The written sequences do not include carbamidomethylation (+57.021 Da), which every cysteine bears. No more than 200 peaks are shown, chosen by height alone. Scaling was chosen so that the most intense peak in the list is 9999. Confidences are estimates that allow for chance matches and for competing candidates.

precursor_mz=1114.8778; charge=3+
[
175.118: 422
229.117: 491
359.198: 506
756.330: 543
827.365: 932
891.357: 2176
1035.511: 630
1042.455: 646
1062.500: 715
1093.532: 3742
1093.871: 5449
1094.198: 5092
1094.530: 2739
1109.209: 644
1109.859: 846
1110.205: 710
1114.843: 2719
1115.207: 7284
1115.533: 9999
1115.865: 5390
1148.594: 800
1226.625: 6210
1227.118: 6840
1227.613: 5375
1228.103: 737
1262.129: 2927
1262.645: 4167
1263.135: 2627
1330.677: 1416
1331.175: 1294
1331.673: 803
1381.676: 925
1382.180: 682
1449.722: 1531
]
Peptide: AAEYM(ox)THAPLGSLNSVGGVATEINSVNYVSPR with a sodium ion in place of a proton (+21.982 Da) (unlocalised) (uncertain)
Neutral mass: 3341.612 Da
What each peak is: y1 175.118; y3 359.198; b8-CH4SO 827.365; b8 891.357; y9 1035.511; parent-CH4SO^3+ 1093.532; parent-CH4SO^3+ M+1 1093.871; parent-CH4SO^3+ M+2 1094.198; parent-CH4SO^3+ M+3 1094.530; y10 1148.594; y24^2+ 1226.625; y24^2+ M+1 1227.118; y24^2+ M+2 1227.613; y25^2+ 1262.129; y26^2+ 1330.677; y26^2+ M+1 1331.175; y26^2+ M+2 1331.673

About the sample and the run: Proteolysis was carried out with trypsin. Instrument of acquisition: Q Exactive.